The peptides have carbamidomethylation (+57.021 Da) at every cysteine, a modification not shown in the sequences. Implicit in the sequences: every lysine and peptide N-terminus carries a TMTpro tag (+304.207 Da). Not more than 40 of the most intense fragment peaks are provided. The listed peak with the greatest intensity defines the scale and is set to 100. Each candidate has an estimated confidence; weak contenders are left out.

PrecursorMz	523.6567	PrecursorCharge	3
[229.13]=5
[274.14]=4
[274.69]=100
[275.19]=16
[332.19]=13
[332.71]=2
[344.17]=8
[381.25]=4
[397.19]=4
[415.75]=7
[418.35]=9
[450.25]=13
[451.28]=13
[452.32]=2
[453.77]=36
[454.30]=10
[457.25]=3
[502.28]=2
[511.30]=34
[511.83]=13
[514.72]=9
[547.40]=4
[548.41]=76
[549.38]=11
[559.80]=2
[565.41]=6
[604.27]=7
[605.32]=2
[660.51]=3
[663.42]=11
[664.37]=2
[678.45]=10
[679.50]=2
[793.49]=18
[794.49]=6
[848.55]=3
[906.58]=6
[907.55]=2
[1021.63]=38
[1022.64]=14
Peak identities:
451.28 y1
548.41 y2
274.69 y2++
663.42 y3
332.19 y3++
418.35 b1
565.41 b2
678.45 b3
793.49 b4
397.19 b4++
906.58 b5
453.77 b5++
1021.63 b6
511.30 b6++
547.40 b2-H2O
660.51 b3-H2O
452.32 y1 isotope
549.38 y2 isotope
664.37 y3 isotope
679.50 b3 isotope
794.49 b4 isotope
907.55 b5 isotope
1022.64 b6 isotope
ID: IFLDLDPK [0.99]
Chemical formula: C62[13C]14H123N11[15N]4O19
Calculated monoisotopic mass: 1567.9471 Da
Share of listed intensity explained: 79%
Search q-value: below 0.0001
Taxon: Streptomyces formicae

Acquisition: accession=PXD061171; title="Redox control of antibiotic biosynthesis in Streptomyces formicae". The sample was obtained from Streptomyces formicae. Sample conditions: material: whole-cell biomass; medium: SFM agar; time: 5 days growth. Cleavage enzyme: trypsin. The mass spectrometer used was Orbitrap Eclipse, with CID as the fragmentation method. The fragment scans are low resolution (about ±0.5 m/z).